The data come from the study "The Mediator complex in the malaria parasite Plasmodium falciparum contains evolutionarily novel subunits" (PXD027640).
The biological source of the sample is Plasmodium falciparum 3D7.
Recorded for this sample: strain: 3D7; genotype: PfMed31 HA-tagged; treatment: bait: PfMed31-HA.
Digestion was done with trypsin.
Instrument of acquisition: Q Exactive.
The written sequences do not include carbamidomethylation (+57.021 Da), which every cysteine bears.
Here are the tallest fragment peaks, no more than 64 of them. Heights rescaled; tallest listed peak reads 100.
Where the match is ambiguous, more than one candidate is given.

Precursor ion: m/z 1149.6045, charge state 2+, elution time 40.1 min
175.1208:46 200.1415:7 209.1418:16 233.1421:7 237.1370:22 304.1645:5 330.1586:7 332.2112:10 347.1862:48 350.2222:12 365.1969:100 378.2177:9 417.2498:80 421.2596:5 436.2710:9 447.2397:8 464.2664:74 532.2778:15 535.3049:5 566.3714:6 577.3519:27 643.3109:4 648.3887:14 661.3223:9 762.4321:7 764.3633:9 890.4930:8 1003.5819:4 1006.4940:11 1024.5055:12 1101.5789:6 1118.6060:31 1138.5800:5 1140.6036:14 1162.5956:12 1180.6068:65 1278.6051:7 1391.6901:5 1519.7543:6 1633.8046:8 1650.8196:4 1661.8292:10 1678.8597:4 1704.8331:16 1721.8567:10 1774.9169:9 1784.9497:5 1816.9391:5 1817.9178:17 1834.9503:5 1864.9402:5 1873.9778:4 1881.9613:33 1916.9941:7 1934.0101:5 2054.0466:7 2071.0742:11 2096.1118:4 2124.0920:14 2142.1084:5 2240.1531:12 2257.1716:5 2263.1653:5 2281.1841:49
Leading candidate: NIHVIANQLDSYLREDLER
Probability correct: 90%
Modified residues: none
Formula: C99H160N30O33
Precursor mass error: +7.8 ppm
Share of listed intensity explained: 81%
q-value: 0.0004
Measured neutral mass: 2297.194 Da
Labelled peaks:
175.1208 46 y1
200.1415 7 a2
209.1418 16 internal-HV-28
233.1421 7 none
237.1370 22 internal-HV
304.1645 5 y2
330.1586 7 none
332.2112 10 none
347.1862 48 b3-18
350.2222 12 internal-IHV
365.1969 100 b3
378.2177 9 none
417.2498 80 y3
421.2596 5 internal-HVIA
436.2710 9 a4
447.2397 8 b4-17
464.2664 74 b4
532.2778 15 y4
535.3049 5 none
566.3714 6 none
577.3519 27 b5
643.3109 4 y5-18
648.3887 14 b6
661.3223 9 y5
762.4321 7 b7
764.3633 9 none
890.4930 8 b8
1003.5819 4 b9
1006.4940 11 none
1024.5055 12 none
1101.5789 6 b10-17
1118.6060 31 b10
1138.5800 5 none
1140.6036 14 precursor-18(2+)
1162.5956 12 y9-18
1180.6068 65 y9
1278.6051 7 y10-17
1391.6901 5 y11-17
1519.7543 6 y12-17
1633.8046 8 y13-17
1650.8196 4 y13
1661.8292 10 none
1678.8597 4 none
1704.8331 16 y14-17
1721.8567 10 y14
1774.9169 9 none
1784.9497 5 none
1816.9391 5 y15-18
1817.9178 17 y15-17
1834.9503 5 y15
1864.9402 5 b16-17
1873.9778 4 none
1881.9613 33 b16
1916.9941 7 y16-17
1934.0101 5 y16
2054.0466 7 y17-17
2071.0742 11 y17
2096.1118 4 none
2124.0920 14 b18
2142.1084 5 none
2240.1531 12 none
2257.1716 5 none
2263.1653 5 none
2281.1841 49 none